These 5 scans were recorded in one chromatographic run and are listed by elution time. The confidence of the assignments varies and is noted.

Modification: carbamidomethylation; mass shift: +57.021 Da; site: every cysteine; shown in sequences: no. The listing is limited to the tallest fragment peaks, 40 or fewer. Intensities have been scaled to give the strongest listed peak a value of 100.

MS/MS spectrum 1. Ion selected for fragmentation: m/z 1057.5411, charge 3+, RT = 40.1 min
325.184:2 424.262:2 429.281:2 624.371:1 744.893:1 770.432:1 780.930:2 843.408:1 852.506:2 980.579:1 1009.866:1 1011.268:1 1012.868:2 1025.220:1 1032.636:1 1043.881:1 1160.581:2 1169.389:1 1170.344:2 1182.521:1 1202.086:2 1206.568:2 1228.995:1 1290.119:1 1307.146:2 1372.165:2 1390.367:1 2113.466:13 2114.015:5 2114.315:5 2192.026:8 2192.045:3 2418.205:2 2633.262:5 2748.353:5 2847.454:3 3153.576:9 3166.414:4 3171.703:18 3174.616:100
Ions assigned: [(429.28, "y4"), (2418.21, "y22"), (325.18, "b3"), (424.26, "b4"), (624.37, "b6"), (980.58, "b9")]
Sequence: NPLVISEVKPGCGCTAPDFTKEPIMPGKK (prob. 0.60)

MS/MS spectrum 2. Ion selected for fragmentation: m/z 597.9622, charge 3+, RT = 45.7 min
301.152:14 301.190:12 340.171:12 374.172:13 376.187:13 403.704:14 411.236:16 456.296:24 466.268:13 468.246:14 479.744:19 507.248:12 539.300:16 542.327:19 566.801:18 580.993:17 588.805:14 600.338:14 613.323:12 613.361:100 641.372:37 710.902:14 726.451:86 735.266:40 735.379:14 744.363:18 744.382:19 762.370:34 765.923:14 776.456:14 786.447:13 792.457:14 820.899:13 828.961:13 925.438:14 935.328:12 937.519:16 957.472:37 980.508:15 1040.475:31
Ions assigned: [(301.19, "y3"), (542.33, "y5"), (613.36, "y6"), (726.45, "y7"), (735.27, "b7"), (411.24, "y4-H2O"), (935.33, "b9-H2O")]
Sequence: MTNASDDMSLLAIQGPK (prob. 0.90)
Modified residues: none
Precursor mass error: +5.9 ppm
Explained intensity: 33%
Protein: Aminomethyltransferase (gcvT, A0A3M7LE30)
Stretches of unproven order: M1-D7, M8-L10, I13-Q14, G15-K17

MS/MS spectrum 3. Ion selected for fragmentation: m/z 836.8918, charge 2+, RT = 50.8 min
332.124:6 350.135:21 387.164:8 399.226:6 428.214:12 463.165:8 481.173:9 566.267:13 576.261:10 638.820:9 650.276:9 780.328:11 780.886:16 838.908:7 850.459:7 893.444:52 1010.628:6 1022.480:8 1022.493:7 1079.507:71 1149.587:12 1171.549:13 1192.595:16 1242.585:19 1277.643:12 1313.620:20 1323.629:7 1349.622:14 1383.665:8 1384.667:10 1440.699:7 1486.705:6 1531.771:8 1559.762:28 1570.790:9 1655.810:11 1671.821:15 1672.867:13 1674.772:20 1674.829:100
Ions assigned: [(893.44, "y7"), (1022.48, "y8"), (1079.51, "y9"), (1192.60, "y10"), (1323.63, "y11"), (1486.71, "y12"), (350.14, "b3"), (481.17, "b4"), (780.33, "b7"), (332.12, "b3-H2O"), (463.17, "b4-H2O")]
Sequence: EGYMIGEPEFEIMK (prob. 0.90)
Modified residues: none
Precursor mass error: +9.9 ppm
Explained intensity: 33%
Stretches of unproven order: E1-G2, P8-K14

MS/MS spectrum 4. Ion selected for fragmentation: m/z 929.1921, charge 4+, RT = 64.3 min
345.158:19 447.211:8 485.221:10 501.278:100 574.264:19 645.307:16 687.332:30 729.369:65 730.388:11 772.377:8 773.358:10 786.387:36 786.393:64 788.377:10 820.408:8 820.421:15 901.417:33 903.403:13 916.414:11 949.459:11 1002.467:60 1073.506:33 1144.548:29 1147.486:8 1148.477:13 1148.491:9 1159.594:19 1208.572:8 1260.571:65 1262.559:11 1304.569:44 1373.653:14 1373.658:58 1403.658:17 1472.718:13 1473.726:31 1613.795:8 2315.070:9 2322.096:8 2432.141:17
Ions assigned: [(345.16, "b3"), (574.26, "b6"), (645.31, "b7"), (773.36, "b8"), (1147.49, "b12"), (1260.57, "b13"), (1373.65, "b14"), (1472.72, "b15"), (485.22, "b5-H2O"), (1148.49, "b12 iso1")]
Sequence: NMVTGAAQMDGAILVCAATDGPM(ox)PQTREHILLCR (prob. 0.60)

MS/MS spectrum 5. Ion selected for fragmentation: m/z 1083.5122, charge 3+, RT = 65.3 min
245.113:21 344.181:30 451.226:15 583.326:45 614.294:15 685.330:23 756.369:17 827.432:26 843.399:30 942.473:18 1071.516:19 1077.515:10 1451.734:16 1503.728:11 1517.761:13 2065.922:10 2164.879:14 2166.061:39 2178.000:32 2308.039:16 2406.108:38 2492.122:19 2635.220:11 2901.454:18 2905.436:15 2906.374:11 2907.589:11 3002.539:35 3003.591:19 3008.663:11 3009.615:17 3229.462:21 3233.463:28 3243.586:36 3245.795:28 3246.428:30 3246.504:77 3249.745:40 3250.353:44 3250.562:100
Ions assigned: [(614.29, "y4"), (685.33, "y5"), (756.37, "y6"), (843.40, "y7"), (942.47, "y8"), (1071.52, "y9"), (451.23, "b4"), (2178.00, "b19"), (2406.11, "b21"), (2635.22, "b24"), (1077.52, "prec-H2O+++")]
Sequence: SLYSSHMLDLSEESLEENLEVSAAYFER (prob. 0.90)
Modified residues: none
Precursor mass error: +8.6 ppm
Explained intensity: 22%
Protein: Fructose-bisphosphate aldolase (D1632_02470, A0A3M7LDN2)
Stretches of unproven order: S1-S4, S5-L19, Y25-R28

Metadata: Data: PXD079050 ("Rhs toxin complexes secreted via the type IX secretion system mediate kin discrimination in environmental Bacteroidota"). Sample: Chryseobacterium nematophagum. The sample: material: culture supernatant (secreted proteins); time: overnight culture; extract: TCA precipitation. The proteins were cleaved with trypsin. Instrument of acquisition: timsTOF HT.